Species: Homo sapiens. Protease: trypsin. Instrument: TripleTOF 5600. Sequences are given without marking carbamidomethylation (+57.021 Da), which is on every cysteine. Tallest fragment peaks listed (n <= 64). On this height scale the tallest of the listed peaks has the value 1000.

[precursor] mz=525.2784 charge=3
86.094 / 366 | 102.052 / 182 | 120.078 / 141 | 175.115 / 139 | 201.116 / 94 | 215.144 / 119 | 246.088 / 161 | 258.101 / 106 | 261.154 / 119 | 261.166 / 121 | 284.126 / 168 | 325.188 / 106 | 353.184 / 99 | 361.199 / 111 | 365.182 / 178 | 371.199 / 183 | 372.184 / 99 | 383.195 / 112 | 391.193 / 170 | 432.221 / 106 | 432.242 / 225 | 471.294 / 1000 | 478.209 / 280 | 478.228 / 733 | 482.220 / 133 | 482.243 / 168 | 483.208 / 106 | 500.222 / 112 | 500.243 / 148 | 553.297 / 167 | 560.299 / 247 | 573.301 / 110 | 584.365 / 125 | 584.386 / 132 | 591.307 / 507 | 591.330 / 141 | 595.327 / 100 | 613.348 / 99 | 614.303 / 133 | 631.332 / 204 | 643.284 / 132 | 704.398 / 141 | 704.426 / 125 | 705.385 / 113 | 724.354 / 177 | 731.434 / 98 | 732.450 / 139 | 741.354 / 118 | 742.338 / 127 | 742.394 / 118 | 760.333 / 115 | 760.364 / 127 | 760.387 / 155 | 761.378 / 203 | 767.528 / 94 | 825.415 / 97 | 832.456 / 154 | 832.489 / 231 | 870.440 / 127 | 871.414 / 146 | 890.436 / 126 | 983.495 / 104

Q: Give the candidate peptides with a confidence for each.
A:
1. EIQELEQLLSSER (confidence 90%)

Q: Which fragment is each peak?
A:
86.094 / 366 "imm L/I" | 102.052 / 182 "unassigned" | 120.078 / 141 "unassigned" | 175.115 / 139 "unassigned" | 201.116 / 94 "unassigned" | 215.144 / 119 "unassigned" | 246.088 / 161 "unassigned" | 258.101 / 106 "unassigned" | 261.154 / 119 "unassigned" | 261.166 / 121 "unassigned" | 284.126 / 168 "unassigned" | 325.188 / 106 "unassigned" | 353.184 / 99 "b3-H2O" | 361.199 / 111 "unassigned" | 365.182 / 178 "unassigned" | 371.199 / 183 "b3" | 372.184 / 99 "unassigned" | 383.195 / 112 "unassigned" | 391.193 / 170 "y3" | 432.221 / 106 "unassigned" | 432.242 / 225 "unassigned" | 471.294 / 1000 "unassigned" | 478.209 / 280 "unassigned" | 478.228 / 733 "y4" | 482.220 / 133 "b4-H2O" | 482.243 / 168 "unassigned" | 483.208 / 106 "b4-NH3" | 500.222 / 112 "unassigned" | 500.243 / 148 "b4" | 553.297 / 167 "unassigned" | 560.299 / 247 "unassigned" | 573.301 / 110 "y5-H2O" | 584.365 / 125 "unassigned" | 584.386 / 132 "unassigned" | 591.307 / 507 "y5" | 591.330 / 141 "unassigned" | 595.327 / 100 "unassigned" | 613.348 / 99 "unassigned" | 614.303 / 133 "unassigned" | 631.332 / 204 "unassigned" | 643.284 / 132 "unassigned" | 704.398 / 141 "y6" | 704.426 / 125 "unassigned" | 705.385 / 113 "unassigned" | 724.354 / 177 "b6-H2O" | 731.434 / 98 "unassigned" | 732.450 / 139 "unassigned" | 741.354 / 118 "unassigned" | 742.338 / 127 "unassigned" | 742.394 / 118 "unassigned" | 760.333 / 115 "unassigned" | 760.364 / 127 "unassigned" | 760.387 / 155 "unassigned" | 761.378 / 203 "unassigned" | 767.528 / 94 "unassigned" | 825.415 / 97 "unassigned" | 832.456 / 154 "y7" | 832.489 / 231 "unassigned" | 870.440 / 127 "unassigned" | 871.414 / 146 "unassigned" | 890.436 / 126 "unassigned" | 983.495 / 104 "b8"

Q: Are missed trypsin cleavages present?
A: None were missed.

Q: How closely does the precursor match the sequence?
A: By calculation the m/z is 525.2738, which means an error of +8.8 ppm.